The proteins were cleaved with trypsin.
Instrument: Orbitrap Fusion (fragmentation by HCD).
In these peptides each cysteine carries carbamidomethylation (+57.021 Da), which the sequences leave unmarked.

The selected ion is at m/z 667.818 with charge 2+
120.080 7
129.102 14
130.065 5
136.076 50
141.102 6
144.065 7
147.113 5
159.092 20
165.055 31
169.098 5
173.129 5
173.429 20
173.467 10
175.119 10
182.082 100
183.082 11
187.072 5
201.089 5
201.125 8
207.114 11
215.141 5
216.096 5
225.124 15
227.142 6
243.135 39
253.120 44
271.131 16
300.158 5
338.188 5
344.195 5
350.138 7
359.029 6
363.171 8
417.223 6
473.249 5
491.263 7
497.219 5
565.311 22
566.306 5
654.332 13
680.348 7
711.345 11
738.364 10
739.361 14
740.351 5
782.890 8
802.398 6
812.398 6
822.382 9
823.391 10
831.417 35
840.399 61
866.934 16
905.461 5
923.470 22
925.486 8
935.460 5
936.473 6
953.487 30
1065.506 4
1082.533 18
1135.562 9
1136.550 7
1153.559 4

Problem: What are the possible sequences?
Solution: KSQFYGEIEAY
Probability: 0.99
Competing matches: n/a

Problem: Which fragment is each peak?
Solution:
182.082,y1
840.399,b7
136.076,imm(Y)
253.120,y2
243.135,internal EI
953.487,b8
1082.533,b9
225.124,internal EI-H2O
654.332,b5
711.345,b6
1135.562,b10-H2O
822.382,b7-H2O
925.486,a8
350.138,internal YGE
491.263,b4
1136.550,b10-NH3
120.080,imm(F)
812.398,a7
215.141,internal EI-CO
935.460,b8-H2O
187.072,internal GE
344.195,b3
473.249,b4-H2O
300.158,internal GEI
201.089,internal EA
1153.559,b10
1065.506,b9-NH3

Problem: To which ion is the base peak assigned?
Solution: The annotation at m/z 182.082 is y1, which stands for the last residue (Y), charge 1+.

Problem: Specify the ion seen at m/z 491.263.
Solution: m/z 491.263 is due to b4, that is, the first 4 residues (KSQF), charge 1+.

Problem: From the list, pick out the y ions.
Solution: y1 and y2.

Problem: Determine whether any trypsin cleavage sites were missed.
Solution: Yes: after K1 (1 in all).